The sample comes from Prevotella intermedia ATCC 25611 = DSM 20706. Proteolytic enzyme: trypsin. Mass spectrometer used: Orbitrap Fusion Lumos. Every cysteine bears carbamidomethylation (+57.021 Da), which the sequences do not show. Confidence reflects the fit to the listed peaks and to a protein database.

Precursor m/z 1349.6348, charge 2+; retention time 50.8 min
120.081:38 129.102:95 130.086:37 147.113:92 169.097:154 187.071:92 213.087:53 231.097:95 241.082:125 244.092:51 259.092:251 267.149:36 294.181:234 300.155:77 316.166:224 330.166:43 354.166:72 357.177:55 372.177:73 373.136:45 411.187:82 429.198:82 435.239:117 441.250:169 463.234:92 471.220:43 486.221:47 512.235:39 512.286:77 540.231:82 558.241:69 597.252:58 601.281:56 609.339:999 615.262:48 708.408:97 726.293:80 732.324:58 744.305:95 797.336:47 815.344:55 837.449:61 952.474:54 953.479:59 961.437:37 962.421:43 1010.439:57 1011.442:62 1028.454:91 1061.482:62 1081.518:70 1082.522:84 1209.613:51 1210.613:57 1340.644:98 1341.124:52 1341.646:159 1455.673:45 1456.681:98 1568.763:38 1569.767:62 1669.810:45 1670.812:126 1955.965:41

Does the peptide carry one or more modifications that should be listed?
Yes. Modification entry: oxidation on M14.

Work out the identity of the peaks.
120.081 (F immonium); 129.102 (y1-H2O); 130.086 (y1-NH3); 147.113 (y1); 244.092 (b2); 294.181 (y2); 300.155 (int. ELG); 316.166 (int. PAF); 330.166 (int. TLD); 357.177 (b3); 373.136 (int. GEGE); 429.198 (int. ELGE); 441.250 (y3); 463.234 (int. PAFF); 512.286 (y4); 609.339 (y5); 708.408 (y6); 837.449 (y7); 952.474 (y8); 953.479 (y8 M+1); 1081.518 (y9); 1082.522 (y9 M+1); 1209.613 (y10); 1210.613 (y10 M+1); 1341.124 (precursor-NH3(2+))

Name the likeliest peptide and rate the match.
NELGEGEANVTLDM[Oxidation]KEDEVPAFFK
Probability: 0.98

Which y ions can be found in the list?
y1, y2, y3, y4, y5, y6, y7, y8, y9 and y10.

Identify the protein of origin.
Lipoprotein (CLI71_01765, A0A2A6EI64), residues 280 to 303; it is shared, with other genes numbering 6.

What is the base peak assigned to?
m/z 609.339 corresponds to y5, i.e. the last 5 residues (PAFFK), charge 1+.